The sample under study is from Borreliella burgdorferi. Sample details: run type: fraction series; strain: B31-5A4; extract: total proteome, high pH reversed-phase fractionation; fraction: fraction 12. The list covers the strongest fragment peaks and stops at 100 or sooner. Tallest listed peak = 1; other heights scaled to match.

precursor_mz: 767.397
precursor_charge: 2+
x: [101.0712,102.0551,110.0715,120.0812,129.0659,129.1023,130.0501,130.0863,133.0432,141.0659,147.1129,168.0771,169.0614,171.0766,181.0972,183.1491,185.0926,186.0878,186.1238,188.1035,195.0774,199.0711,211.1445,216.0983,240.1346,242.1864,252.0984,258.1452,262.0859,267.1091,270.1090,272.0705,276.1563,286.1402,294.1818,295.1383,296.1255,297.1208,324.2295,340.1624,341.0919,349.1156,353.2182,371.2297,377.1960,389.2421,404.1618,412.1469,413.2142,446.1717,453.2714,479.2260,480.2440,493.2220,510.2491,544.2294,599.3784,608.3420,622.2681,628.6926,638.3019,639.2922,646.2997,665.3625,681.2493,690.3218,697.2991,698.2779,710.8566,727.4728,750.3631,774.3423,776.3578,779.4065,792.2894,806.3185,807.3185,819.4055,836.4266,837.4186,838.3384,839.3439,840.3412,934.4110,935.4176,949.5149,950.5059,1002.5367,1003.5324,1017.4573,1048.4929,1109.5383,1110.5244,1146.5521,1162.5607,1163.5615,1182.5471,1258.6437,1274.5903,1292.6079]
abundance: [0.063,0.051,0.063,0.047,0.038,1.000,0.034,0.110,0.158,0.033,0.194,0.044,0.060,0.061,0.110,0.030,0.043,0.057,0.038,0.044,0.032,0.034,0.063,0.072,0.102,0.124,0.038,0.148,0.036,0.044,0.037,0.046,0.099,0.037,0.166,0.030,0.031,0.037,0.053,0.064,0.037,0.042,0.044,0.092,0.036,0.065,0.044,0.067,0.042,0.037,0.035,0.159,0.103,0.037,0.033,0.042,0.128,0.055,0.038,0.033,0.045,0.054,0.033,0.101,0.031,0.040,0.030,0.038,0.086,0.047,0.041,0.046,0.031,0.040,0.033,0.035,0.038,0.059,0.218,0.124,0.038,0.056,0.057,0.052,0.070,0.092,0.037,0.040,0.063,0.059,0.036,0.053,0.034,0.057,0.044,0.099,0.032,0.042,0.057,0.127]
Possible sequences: unassigned
Observed mass: 1532.779 Da